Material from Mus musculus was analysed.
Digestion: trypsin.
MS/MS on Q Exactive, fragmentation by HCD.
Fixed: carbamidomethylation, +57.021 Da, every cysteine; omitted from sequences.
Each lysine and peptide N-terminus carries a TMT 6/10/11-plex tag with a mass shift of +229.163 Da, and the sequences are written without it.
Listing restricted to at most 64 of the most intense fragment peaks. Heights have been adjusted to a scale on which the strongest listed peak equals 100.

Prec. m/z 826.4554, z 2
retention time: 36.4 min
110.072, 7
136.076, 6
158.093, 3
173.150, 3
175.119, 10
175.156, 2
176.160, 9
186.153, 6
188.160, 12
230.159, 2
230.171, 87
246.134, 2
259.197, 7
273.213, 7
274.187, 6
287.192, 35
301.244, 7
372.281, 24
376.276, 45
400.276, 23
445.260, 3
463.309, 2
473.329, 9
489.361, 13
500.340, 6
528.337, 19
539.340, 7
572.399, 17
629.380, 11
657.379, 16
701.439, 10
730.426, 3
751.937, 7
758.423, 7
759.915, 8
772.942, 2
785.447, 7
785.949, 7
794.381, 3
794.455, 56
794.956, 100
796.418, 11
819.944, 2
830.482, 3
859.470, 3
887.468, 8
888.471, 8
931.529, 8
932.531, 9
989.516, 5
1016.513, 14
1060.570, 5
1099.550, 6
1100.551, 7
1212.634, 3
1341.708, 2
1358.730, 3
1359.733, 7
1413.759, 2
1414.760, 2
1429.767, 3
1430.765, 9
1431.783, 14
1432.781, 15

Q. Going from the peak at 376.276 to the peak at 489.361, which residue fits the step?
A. The gap comes to 113.085. The residue that fits is leucine or isoleucine (L/I), residue mass 113.084.

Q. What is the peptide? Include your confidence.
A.
#1 GIQETEEM[Oxidation]LK	0.99

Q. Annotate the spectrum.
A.
ion	m/z
p-CH4SO++ 13C	794.956
whole tag	230.171
p-CH4SO++	794.455
y1	376.276
b1	287.192
a2	372.281
b2	400.276
b3	528.337
y3-CH4SO	572.399
b4	657.379
b7	1016.513
y2	489.361
a4	629.380
y4-CH4SO	701.439
y6-CH4SO 13C	932.531
y6-CH4SO	931.529
b6 13C	888.471
b6	887.468
b5	758.423
b8-CH4SO 13C	1100.551
a1	259.197
b8-CH4SO	1099.550
a3	500.340
y7-CH4SO	1060.570
a6	859.470
y5-CH4SO	830.482
a5	730.426
b9-CH4SO	1212.634

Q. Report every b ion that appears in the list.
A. b1, b2, b3, b4, b5, b6 and b7.